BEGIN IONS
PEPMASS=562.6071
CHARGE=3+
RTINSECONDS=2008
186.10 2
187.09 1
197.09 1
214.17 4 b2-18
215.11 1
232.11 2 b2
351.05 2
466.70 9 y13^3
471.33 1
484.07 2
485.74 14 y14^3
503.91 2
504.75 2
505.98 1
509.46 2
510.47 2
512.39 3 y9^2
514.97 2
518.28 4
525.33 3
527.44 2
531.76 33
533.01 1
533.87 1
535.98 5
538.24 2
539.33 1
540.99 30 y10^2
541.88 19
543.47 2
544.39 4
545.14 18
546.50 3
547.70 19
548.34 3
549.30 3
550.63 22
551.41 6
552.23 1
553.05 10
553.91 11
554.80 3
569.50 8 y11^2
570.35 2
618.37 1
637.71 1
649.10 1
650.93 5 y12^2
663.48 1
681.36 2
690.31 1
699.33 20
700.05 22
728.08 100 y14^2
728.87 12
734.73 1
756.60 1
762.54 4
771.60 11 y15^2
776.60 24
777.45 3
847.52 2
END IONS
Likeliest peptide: [Carbamidomethyl]-SSGPYGGGGQYFAKPR (0.85)
Monoisotopic mass: 1684.7958 Da; Precursor mass error: +2.2 ppm; Protein: Heterogeneous nuclear ribonucleoprotein A1 (Hnrnpa1, P04256); Location: 285-300; Neutral mass: 1684.799 Da; Residues the ladder does not order: G8-R16

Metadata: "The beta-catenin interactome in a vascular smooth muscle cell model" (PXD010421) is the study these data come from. The sample was prepared from Rattus norvegicus. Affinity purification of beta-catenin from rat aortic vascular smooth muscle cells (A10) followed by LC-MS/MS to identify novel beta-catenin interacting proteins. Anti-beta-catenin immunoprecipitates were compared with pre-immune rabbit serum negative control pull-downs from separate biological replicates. Experimental condition: strain: A10 (ATCC CRL-1476); material: aortic vascular smooth muscle cells; medium: high glucose DMEM with 10% fetal bovine serum; treatment: rabbit serum control pull-down; extract: immunoprecipitate eluate. The sample was digested using trypsin. Recorded with CID fragmentation (instrument: LTQ Orbitrap Elite). Fragments were measured at unit resolution, so match them within 0.5 m/z.